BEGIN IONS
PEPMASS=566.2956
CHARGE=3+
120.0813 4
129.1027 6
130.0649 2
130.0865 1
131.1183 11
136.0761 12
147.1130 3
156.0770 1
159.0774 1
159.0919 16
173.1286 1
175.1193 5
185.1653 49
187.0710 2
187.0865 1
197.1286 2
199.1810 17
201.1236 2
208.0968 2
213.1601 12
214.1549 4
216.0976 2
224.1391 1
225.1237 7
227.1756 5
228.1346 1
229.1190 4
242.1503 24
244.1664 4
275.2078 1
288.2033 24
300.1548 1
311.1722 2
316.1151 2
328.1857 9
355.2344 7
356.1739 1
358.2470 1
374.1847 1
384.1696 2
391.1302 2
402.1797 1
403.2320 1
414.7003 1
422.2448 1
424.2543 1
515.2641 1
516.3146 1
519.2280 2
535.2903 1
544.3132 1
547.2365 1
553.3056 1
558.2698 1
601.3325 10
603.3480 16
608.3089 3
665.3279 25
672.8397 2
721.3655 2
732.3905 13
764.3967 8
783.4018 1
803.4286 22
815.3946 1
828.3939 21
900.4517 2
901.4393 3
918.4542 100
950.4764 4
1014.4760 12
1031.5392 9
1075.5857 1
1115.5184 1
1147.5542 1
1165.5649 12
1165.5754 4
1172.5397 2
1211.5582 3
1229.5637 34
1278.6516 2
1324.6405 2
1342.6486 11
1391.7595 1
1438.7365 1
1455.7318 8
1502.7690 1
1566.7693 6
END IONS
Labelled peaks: y1-H2O 129.10, y1-NH3 130.09, Y immonium 136.08, y1 147.11, W immonium 159.09, a2 214.15, internal GGT 216.10, b2-H2O 224.14, b2-NH3 225.12, internal IGG 228.13, b2 242.15, y2 275.21, b3 355.23, y3-CH4SO 358.25, internal GGEM[+15.9949] 391.13, internal GGTW 402.18, y7²⁺ 414.70, y3 422.24, y5-CH4SO 544.31, y9²⁺ 558.27, y6-CH4SO 601.33, y5 608.31, y6 665.33, y7-CH4SO 764.40, y7 828.39, y8-CH4SO 950.48, y8 1014.48, y9 1115.52, y11-CH4SO 1165.56, y10 1172.54, y11-H2O 1211.56, y11 1229.56, y12-CH4SO 1278.65, y12-H2O 1324.64, y12 1342.65, y13 1455.73, y14-NH3 1566.77
First choice: IQLIGGTWYGGEM[+15.9949]KK
P(correct): 99%
Modified residues: oxidation on M13
Monoisotopic mass: 1695.8654 Da
Mass error: -0.3 ppm
Bonds covered: 12 of 14
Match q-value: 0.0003

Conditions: Species of origin: Enterobacter cloacae. The sample: strain: ATCC 23355; material: cell lysate; extract: streptavidin enrichment of click-labelled proteins. The digest was prepared with trypsin. Acquisition was done on Q Exactive Plus. Where isotope peaks gave a fragment's charge, it was converted to its singly charged m/z.